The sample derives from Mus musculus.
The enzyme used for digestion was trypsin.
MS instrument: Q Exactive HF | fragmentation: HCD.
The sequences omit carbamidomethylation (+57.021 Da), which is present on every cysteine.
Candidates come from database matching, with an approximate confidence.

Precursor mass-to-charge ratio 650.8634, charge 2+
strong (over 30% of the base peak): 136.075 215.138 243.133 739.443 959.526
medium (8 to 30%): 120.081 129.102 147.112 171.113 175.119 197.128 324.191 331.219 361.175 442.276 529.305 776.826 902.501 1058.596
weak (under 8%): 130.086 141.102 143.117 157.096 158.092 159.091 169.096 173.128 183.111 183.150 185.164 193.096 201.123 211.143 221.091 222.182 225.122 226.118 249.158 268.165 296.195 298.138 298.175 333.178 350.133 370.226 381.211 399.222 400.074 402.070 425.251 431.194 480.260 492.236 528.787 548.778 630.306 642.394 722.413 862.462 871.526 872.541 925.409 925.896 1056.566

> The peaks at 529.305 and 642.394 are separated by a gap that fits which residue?
Here the gap is 113.089, a match for leucine or isoleucine (L/I) with its residue mass of 113.084.

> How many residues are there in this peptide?
12 residues long.

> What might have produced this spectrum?
* ELVGYPLSPAVR [0.99]

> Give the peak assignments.
175.119 -> y(1), 442.276 -> y(4), 529.305 -> y(5), 642.394 -> y(6), 739.443 -> y(7), 370.226 -> y(7)++, 902.501 -> y(8), 959.526 -> y(9), 1058.596 -> y(10), 243.133 -> b(2), 399.222 -> b(4), 158.092 -> y(1)-NH3, 425.251 -> y(4)-NH3, 722.413 -> y(7)-NH3, 225.122 -> b(2)-H2O, 324.191 -> b(3)-H2O, 381.211 -> b(4)-H2O, 215.138 -> a(2), 129.102 -> VG-CO internal, 141.102 -> PA-CO internal, 143.117 -> AV-CO internal, 157.096 -> VG internal, 169.096 -> PA internal, 171.113 -> AV internal, 173.128 -> LS-CO internal, 183.111 -> LS-H2O internal, 183.150 -> PL-CO internal, 193.096 -> GY-CO internal, 201.123 -> LS internal, 211.143 -> PL internal, 221.091 -> GY internal, 268.165 -> PAV internal, 298.175 -> PLS internal, 136.075 -> imm(Y)

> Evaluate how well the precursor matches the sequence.
The deviation from the calculated m/z of 650.8666 is -4.9 ppm.

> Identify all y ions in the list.
y1, y4, y5, y6, y7, y8, y9 and y10.